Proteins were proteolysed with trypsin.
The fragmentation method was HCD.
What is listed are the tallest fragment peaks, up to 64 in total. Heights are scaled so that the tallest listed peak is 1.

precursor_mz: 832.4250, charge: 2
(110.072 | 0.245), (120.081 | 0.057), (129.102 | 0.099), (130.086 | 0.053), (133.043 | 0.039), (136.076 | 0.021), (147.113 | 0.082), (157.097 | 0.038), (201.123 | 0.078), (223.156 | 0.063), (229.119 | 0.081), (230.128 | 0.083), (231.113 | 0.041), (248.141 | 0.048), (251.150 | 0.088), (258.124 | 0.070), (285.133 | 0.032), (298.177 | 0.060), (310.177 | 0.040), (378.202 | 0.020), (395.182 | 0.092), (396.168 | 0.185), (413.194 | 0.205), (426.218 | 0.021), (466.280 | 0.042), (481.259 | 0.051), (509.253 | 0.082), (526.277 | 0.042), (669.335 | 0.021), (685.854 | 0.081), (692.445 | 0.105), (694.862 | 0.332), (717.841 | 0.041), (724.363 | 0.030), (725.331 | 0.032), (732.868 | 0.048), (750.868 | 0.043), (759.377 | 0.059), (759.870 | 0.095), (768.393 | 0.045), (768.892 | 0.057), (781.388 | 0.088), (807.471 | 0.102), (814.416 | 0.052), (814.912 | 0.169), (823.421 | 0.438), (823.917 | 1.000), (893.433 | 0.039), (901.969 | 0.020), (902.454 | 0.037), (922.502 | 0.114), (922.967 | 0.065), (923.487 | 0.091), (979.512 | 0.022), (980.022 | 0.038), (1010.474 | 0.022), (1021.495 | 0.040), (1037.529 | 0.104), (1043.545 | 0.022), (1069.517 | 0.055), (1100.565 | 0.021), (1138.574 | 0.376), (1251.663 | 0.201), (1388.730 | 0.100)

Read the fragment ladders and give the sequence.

The precursor at m/z 832.4250, charge 2+, has a neutral mass of 1662.835 Da.

With water plus a proton (19.018) as the starting point, the y ladder from the C-terminus reads:
y1 147.113: +128.095 = K
y2 310.177: +163.064 = Y
y3 466.280: +156.103 = R
y5 692.445: +226.165 = possibly L/I + L/I
y6 807.471: +115.026 = D
y7 922.502: +115.031 = D
y8 1037.529: +115.027 = D
y9 1138.574: +101.045 = T
y10 1251.663: +113.089 = L/I
y11 1388.730: +137.067 = H
Delta (MH+ - last y): 275.11 = possibly F + Q, or K + M(+15.99), or M(+15.99) + Q

b ions read from the N-terminal end; the starting point is a proton (1.007):
b? 413.194: +412.187 = an unresolved gap
b? 526.277: +113.083 = L/I

Partial sequence: [275.11]HLTDDD[226.165]RYK. Read L as L or I.

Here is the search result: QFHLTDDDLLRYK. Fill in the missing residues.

QF weighs 275.127, for the gap of 275.11.
LL weighs 226.168, for the gap of 226.165.
Peptide mass: 1662.837 Da (calculated).

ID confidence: 99%
Assignments: 110.072 -> imm H, 120.081 -> imm F, 129.102 -> y1-H2O, 130.086 -> y1-NH3, 136.076 -> imm Y, 147.113 -> y1, 201.123 -> internal DL-CO, 223.156 -> internal HL-CO, 229.119 -> internal DL, 248.141 -> a2, 251.150 -> internal HL, 258.124 -> b2-H2O, 285.133 -> internal FH, 310.177 -> y2, 395.182 -> b3-H2O, 396.168 -> b3-NH3, 413.194 -> b3, 466.280 -> y3, 509.253 -> b4-NH3, 526.277 -> b4, 669.335 -> b11-NH3(2+), 685.854 -> y11-H2O(2+), 692.445 -> y5, 694.862 -> y11(2+), 725.331 -> b6-NH3, 750.868 -> b12-NH3(2+), 759.377 -> b12(2+), 768.393 -> y12(2+), 768.892 -> y12(2+) M+1, 807.471 -> y6, 823.421 -> precursor-H2O(2+), 823.917 -> precursor-NH3(2+), 922.502 -> y7, 1037.529 -> y8, 1138.574 -> y9, 1251.663 -> y10, 1388.730 -> y11